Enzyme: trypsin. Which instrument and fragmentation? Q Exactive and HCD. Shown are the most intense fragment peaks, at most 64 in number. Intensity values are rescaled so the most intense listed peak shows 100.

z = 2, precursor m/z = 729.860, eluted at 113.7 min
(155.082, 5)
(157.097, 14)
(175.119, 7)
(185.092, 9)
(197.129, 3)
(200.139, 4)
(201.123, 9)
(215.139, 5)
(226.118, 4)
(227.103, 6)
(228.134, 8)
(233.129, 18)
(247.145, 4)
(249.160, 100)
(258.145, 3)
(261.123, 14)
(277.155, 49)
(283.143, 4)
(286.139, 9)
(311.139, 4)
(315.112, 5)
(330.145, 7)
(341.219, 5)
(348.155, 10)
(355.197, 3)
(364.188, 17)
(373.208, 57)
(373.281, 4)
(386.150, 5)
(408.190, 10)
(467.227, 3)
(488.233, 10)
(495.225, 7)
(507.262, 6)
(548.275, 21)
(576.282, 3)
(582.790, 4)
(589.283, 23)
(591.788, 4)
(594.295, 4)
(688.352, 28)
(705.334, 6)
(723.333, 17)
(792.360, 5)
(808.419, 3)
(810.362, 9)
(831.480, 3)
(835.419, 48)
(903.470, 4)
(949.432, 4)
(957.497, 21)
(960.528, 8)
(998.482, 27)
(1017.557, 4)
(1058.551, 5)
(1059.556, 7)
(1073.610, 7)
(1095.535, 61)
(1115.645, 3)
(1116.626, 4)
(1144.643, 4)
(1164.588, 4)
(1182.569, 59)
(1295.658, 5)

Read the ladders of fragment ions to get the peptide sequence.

The precursor ion (m/z 729.860, charge 2+) has a neutral mass of 1457.705 Da.

y ladder, starting at 19.018 for water plus a proton, read from the C-terminus:
y(n) 373.208: +354.190 = an unassigned stretch
y(n) 488.233: +115.025 = D
y(n) 589.283: +101.050 = T
y(n) 688.352: +99.069 = V
y(n) 835.419: +147.067 = F
y(n) 998.482: +163.063 = Y
y(n) 1095.535: +97.053 = P
y(n) 1182.569: +87.034 = S
y(n) 1295.658: +113.089 = L/I
Final y -> MH+: 163.05 = Y

Reading from the N-terminal end, the b series starts at a proton (1.007):
b2 277.155: +276.148 = a gap, perhaps L/I + Y
b3 364.188: +87.033 = S

These steps get as far as YLSPYFVTD[354.190], leaving the gaps open. L is written for L/I.

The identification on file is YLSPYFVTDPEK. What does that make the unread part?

PEK accounts for the 354.190 gap (calc. 354.190).
Its calculated mass is 1457.708 Da, and the precursor gives 1457.705.

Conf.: very strong
Peak annotations:
y_3 373.208
y_4 488.233
y_5 589.283
y_6 688.352
y_7 835.419
y_8 998.482
y_9 1095.535
y_9 2+ 548.275
y_10 1182.569
y_10 2+ 591.788
y_11 1295.658
b_2 277.155
b_3 364.188
y_2-H2O 258.145
y_3-H2O 355.197
a_2 249.160
SP-CO internal 157.097
SP internal 185.092
LS internal 201.123
PE internal 227.103
PY-CO internal 233.129
FV internal 247.145
PY internal 261.123
YF-CO internal 283.143
YF internal 311.139
SPY-H2O internal 330.145
SPY internal 348.155
PYF internal 408.190
SPYF internal 495.225
PYFV internal 507.262
PYFVTD internal 723.333